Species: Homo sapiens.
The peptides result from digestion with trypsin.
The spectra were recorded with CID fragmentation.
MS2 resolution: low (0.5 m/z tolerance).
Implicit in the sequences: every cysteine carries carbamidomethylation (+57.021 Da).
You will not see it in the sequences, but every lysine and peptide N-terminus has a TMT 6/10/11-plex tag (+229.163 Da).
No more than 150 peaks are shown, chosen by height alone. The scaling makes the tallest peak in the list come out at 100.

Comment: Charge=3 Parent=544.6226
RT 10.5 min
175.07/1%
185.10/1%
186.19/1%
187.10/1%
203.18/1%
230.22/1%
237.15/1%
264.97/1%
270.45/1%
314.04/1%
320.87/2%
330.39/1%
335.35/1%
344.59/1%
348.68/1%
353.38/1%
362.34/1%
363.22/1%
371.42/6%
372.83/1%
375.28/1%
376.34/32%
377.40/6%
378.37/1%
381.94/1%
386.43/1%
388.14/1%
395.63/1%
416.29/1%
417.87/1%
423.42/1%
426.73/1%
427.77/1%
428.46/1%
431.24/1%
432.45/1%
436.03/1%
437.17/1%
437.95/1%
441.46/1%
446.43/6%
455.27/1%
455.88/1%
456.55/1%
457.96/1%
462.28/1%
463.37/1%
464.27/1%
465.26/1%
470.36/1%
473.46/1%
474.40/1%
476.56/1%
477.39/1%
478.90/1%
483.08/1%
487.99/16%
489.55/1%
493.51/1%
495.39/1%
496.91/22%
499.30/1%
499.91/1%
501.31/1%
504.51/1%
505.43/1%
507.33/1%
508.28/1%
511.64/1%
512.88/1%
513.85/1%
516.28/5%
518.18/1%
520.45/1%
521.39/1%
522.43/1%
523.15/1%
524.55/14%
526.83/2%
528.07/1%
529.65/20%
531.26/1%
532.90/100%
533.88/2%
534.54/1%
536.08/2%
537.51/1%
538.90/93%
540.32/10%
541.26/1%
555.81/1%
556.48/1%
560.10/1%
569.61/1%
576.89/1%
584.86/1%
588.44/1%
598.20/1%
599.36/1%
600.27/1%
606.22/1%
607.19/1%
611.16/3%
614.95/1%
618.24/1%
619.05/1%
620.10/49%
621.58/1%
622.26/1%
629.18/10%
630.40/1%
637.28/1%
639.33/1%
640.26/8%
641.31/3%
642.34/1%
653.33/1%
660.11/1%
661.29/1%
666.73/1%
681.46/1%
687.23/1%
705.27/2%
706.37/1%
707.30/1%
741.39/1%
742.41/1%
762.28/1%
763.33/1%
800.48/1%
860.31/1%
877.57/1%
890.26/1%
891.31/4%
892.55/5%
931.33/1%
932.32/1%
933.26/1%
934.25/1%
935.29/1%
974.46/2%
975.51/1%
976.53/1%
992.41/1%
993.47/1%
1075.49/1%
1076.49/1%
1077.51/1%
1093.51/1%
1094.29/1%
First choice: SVDSSGETTYK [0.99]
Explained intensity: 55%; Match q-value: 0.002; Protein's organism: Homo sapiens; Precursor neutral mass: 1630.846 Da; Order not fixed by the main ion series: S1-S5, G6-E7, T9-Y10
Identified fragments: 538.90: precursor-H2O 3+, 620.10: b10-H2O 2+, 376.34: y1, 496.91: b8 2+, 487.99: b8-H2O 2+, 629.18: b10 2+, 640.26: y3, 371.42: y4 2+, 446.43: b7 2+, 377.40: y1 M+1, 891.31: b7, 641.31: y3 M+1, 320.87: y3 2+, 705.27: b5, 706.37: b5 M+1